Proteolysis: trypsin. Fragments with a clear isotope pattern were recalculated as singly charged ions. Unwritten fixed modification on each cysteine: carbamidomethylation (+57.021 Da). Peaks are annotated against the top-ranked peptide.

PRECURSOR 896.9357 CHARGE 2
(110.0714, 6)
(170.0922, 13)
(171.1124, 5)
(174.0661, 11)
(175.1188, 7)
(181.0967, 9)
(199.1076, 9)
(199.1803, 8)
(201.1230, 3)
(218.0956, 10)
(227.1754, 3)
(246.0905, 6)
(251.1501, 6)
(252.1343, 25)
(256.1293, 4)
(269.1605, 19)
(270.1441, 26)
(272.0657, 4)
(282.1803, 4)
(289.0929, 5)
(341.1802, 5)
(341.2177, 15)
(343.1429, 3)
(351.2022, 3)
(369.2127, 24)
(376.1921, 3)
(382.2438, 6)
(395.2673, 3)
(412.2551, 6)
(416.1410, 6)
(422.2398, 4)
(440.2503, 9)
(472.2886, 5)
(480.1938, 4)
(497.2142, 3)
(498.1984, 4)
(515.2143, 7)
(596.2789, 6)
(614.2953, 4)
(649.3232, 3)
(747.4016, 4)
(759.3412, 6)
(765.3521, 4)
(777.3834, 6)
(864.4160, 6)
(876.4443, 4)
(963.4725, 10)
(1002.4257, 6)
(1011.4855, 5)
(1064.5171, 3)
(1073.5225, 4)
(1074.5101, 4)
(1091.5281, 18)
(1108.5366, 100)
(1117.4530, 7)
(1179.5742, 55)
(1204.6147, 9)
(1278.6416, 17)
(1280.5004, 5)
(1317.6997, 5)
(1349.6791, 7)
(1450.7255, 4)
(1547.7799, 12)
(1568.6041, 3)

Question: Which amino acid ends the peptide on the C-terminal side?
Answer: Residue: arginine (R).

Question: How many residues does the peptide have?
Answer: Residues: 19.

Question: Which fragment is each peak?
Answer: 175.1188 y1 | 649.3232 y7 | 777.3834 y9 | 864.4160 y10 | 1011.4855 y11 | 1108.5366 y12 | 1179.5742 y13 | 1278.6416 y14 | 1349.6791 y15 | 1450.7255 y16 | 1547.7799 y17 | 246.0905 b2 | 343.1429 b3 | 614.2953 b6 | 497.2142 b5-H2O | 498.1984 b5-NH3 | 765.3521 b8-NH3 | 218.0956 a2 | 171.1124 internal AV | 181.0967 internal PT-H2O | 199.1076 internal PT | 252.1343 internal PTA-H2O | 270.1441 internal PTA | 369.2127 internal PTAV | 440.2503 internal PTAVA

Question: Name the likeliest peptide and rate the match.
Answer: NMPTAVAPFSGATTGTGGR
Confidence: high, 99%
Other contenders: none

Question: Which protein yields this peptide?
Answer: Phosphoribosylformylglycinamidine synthase (LOC118281765, A0A9R0E1J0, Spodoptera frugiperda), residues 319 to 337; it is shared, with other genes numbering 3.

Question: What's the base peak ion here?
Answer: At m/z 1108.5366: y12, corresponding to the last 12 residues (PFSGATTGTGGR), charge 1+.

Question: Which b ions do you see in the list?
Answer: b2, b3 and b6.

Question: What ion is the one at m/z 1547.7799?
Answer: The peak at m/z 1547.7799 is y17: the last 17 residues (PTAVAPFSGATTGTGGR), charge 1+.